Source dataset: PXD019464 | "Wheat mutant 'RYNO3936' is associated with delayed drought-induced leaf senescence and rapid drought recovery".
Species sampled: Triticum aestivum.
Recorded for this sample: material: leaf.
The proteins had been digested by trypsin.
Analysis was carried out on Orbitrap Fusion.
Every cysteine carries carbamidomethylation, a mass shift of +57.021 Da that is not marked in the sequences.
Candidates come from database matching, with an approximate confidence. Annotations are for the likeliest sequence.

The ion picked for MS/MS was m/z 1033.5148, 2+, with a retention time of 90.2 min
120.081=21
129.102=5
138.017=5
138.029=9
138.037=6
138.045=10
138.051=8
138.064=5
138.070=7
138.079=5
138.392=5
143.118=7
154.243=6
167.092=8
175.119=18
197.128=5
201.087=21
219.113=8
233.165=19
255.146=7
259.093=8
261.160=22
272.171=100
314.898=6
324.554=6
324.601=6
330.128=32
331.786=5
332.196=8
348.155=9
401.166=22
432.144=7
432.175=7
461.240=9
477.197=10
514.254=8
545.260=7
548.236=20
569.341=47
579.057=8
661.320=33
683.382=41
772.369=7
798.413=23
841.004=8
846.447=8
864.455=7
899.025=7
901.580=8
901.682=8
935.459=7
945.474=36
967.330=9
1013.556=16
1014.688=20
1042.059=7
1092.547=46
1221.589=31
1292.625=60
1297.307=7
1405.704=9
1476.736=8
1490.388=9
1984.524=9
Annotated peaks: 175.12 y1, 272.17 y2, 569.34 y5, 683.38 y6, 798.41 y7, 945.47 y8, 1092.55 y9, 1221.59 y10, 1292.63 y11, 1405.70 y12, 1476.74 y13, 261.16 b2, 332.20 b3, 461.24 b4, 661.32 b6, 255.15 y2-NH3, 233.17 a2, 197.13 int. VP, 201.09 int. AE, 219.11 int. FA, 259.09 int. EE, 330.13 int. AEE, 348.16 int. FAE, 401.17 int. AEEA, 477.20 int. FAEE, 120.08 immonium F
Sequence: IFAEEAIAEFFDNPTVPR (99%)
Mods: none
Precursor error: -0.3 ppm
Matched intensity: 68%
Bonds covered: 14 of 17
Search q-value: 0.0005
Precursor neutral mass: 2065.015 Da